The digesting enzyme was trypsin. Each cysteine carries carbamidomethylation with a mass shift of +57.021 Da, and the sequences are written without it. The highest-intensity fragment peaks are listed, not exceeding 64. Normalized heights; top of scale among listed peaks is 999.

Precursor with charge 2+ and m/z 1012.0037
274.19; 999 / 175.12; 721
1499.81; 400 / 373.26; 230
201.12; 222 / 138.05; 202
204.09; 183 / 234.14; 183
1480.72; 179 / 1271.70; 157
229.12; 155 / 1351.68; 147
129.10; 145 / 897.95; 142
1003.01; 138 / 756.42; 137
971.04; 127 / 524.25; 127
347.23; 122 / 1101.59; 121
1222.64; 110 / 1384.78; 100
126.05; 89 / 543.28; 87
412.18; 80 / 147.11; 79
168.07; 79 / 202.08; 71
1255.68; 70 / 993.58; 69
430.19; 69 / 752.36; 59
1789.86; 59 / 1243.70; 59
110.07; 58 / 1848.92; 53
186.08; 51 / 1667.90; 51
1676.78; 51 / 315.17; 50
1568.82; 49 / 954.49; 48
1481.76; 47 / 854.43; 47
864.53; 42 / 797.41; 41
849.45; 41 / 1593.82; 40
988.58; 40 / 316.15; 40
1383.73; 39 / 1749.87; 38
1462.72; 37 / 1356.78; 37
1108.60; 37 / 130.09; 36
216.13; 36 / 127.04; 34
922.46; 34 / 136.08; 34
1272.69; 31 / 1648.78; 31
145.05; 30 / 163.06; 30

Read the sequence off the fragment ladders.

For precursor m/z 1012.0037 and charge 2+: neutral mass 2021.993 Da.

y-ion series, C-terminus onward, starting at 19.018 (water plus a proton):
y1 147.11: +128.09 = K
y2 234.14: +87.03 = S
y3 347.23: +113.09 = L/I
y? 864.53: +517.30 = a gap that this step does not resolve
y? 993.58: +129.05 = E
y? 1108.60: +115.02 = D
y? 1222.64: +114.04 = N
y? 1351.68: +129.04 = E
y? 1480.72: +129.04 = E
Interval from the last y ion to the full peptide (MH+): 542.28 = a gap that this step does not resolve

b series, read from the N-terminus, beginning at a proton (1.007):
b2 229.12: +228.11 = perhaps D + L/I, or E + V, or M + P (order unknown)
b3 316.15: +87.03 = S
b4 430.19: +114.04 = N
b5 543.28: +113.09 = L/I
b? 1676.78: +1133.50 = a gap that this step does not resolve
b? 1789.86: +113.08 = L/I
From: last b ion; to: whole peptide (MH+ - H2O); difference: 215.13 = perhaps K + S (order unknown)

These steps get as far as [228.11 Da]SNLEENDE[517.30 Da]LSK, leaving the gaps open. L is written for L/I.

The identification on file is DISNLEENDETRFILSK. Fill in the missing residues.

228.11: DI, 228.111 by calculation
517.30: TRFI, 517.301 by calculation
The peptide's calculated mass is 2021.991 Da.

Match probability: 99%
Ions assigned: 129.10: y1-H2O, 130.09: y1-NH3, 147.11: y1, 201.12: a2, 216.13: y2-H2O, 229.12: b2, 234.14: y2, 315.17: internal ISN, 316.15: b3, 347.23: y3, 412.18: b4-H2O, 430.19: b4, 543.28: b5, 797.41: y13²⁺, 854.43: y14²⁺, 864.53: y7, 897.95: y15²⁺, 954.49: y16²⁺, 993.58: y8, 1003.01: precursor-H2O²⁺, 1108.60: y9, 1222.64: y10, 1351.68: y11, 1462.72: y12-H2O, 1480.72: y12, 1593.82: y13, 1648.78: a14, 1676.78: b14, 1789.86: b15